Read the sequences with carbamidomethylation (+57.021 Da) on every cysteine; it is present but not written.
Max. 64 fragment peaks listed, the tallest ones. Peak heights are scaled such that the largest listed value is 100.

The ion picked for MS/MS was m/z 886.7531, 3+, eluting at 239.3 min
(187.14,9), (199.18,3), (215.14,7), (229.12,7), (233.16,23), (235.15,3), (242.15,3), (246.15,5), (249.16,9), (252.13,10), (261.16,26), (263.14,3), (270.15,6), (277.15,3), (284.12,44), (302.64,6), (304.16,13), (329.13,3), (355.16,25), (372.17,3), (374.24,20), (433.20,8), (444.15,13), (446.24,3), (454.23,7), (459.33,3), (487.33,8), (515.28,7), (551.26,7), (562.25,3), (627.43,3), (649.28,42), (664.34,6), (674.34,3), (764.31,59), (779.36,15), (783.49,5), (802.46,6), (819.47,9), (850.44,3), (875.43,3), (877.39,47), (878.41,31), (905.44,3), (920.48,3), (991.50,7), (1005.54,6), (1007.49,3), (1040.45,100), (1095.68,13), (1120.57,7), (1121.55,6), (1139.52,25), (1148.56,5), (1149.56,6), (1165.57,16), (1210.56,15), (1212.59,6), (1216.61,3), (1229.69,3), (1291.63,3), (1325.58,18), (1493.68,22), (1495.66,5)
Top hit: FILLFNAWCPADAVYLDSEEER [confident]
PTMs: only the fixed ones
Elemental formula: C122H176N28O37S
Mass error: -3.7 ppm
Explained intensity: 75%
Backbone bonds with an ion: 15 of 21
Measured neutral mass: 2657.237 Da
Residues whose order the peaks leave open: F1-I2, F5-A7, W8-C9, P10-A11, E21-R22
Annotation: 1040.45: y8, 764.31: y6, 877.39: y7, 284.12: int. PAD, 649.28: y5, 261.16: b2, 1139.52: y9, 355.16: int. PADA, 233.16: a2, 1493.68: y13, 374.24: b3, 1325.58: y11, 1165.57: b9, 1210.56: y10, 444.15: int. CPAD, 304.16: y2, 249.16: int. YL-CO, 819.47: b7, 433.20: y3, 487.33: b4, 229.12: int. LD, 454.23: int. PADAV, 1149.56: b9-NH3 isotope, 802.46: b7-NH3, 1148.56: b9-NH3, 235.15: int. VY-CO, 372.17: int. NAW, 459.33: a4, 562.25: y4, 263.14: int. VY, 277.15: int. YL, 446.24: int. LFNA, 329.13: int. CPA

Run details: The sample comes from Homo sapiens. Experimental condition: strain: OVISE; material: cultured cells; genotype: ARID1A mutant with tet-inducible wild-type ARID1A; treatment: doxycycline (ARID1A induction); dose: 1 µg/ml; time: 96 h; medium: RPMI 1640 with 10% fetal calf serum. Fragmentation: HCD.